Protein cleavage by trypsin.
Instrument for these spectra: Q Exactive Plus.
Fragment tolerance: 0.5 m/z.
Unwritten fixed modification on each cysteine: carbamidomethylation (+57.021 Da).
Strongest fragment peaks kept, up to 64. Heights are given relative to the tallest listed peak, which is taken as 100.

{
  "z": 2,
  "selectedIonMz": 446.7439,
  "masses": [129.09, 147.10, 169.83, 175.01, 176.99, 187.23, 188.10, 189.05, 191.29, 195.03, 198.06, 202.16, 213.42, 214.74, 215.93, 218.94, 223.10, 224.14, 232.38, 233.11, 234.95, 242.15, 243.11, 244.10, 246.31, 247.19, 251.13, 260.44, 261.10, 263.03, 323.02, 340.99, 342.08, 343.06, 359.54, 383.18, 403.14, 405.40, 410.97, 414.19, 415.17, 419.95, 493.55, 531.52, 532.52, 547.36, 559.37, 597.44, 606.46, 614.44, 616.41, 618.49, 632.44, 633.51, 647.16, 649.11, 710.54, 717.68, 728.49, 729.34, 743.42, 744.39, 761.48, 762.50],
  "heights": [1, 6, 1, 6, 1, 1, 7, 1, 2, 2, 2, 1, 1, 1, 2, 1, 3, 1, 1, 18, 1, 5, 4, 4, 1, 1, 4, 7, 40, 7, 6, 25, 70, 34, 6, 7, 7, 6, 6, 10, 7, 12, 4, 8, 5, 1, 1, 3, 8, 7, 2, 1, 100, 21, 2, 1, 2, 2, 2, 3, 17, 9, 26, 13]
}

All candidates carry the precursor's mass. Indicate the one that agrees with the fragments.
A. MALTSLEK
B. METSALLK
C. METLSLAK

Answer: B (METSALLK). b and y ions that find a matching peak: 2 for A, 7 for B and 5 for C.

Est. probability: 99%
Fragment assignments:
| m/z | ion |
|---|---|
| 147.10 | y1 |
| 260.44 | y2 |
| 531.52 | y5 |
| 632.44 | y6 |
| 761.48 | y7 |
| 261.10 | b2 |
| 614.44 | y6-H2O |
| 743.42 | y7-H2O |
| 233.11 | a2 |
| 744.39 | y7-H2O isotope |
| 762.50 | y7 isotope |